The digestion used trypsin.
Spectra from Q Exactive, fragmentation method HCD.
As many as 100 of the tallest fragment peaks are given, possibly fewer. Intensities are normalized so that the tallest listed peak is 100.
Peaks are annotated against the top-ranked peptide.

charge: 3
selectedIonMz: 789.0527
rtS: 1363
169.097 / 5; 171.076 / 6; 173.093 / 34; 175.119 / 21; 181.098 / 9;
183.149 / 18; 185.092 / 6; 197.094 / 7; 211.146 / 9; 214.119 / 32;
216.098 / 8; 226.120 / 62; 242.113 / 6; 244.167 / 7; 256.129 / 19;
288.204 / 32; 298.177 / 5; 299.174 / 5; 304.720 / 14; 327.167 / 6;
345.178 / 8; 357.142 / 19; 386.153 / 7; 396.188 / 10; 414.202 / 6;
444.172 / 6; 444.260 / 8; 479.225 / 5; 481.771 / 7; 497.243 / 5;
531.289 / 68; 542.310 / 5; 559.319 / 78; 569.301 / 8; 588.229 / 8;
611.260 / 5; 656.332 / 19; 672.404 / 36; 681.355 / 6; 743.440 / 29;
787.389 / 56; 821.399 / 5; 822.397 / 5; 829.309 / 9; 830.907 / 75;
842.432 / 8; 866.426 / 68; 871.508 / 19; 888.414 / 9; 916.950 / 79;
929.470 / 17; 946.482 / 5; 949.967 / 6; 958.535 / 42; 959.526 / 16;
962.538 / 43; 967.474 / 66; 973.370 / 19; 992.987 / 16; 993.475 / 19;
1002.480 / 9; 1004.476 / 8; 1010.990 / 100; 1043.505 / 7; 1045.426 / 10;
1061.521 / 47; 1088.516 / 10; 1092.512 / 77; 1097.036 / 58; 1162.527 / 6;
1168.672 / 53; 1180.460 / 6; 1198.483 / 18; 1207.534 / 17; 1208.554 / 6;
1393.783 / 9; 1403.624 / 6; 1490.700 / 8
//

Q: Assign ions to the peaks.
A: 175.119 is y1 +R | 288.204 is y2 +L | 531.289 is y5 +GGE | 888.414 is y9 | 1092.512 is y11 +GF | 1207.534 is y12 +D | 787.389 is y15^2 +PLR | 830.907 is y16^2 +S | 866.426 is y17^2 +A | 916.950 is y18^2 +T | 967.474 is y19^2 +T | 1010.990 is y20^2 +S | 1061.521 is y21^2 +T | 1097.036 is y22^2 +A | 173.093 is b2 +AT | 345.178 is b4 +AT | 822.397 is y16-NH3^2 | 1002.480 is y20-NH3^2 | 1088.516 is y22-NH3^2 | 226.120 is b3-H2O | 327.167 is b4-H2O | 414.202 is b5-H2O | 183.149 is int PL-CO | 185.092 is int SP | 211.146 is int PL | 256.129 is int ASP | 298.177 is int SPL

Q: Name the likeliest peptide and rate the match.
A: ATATSTTASPLRDGFGGQDGGELR (99%)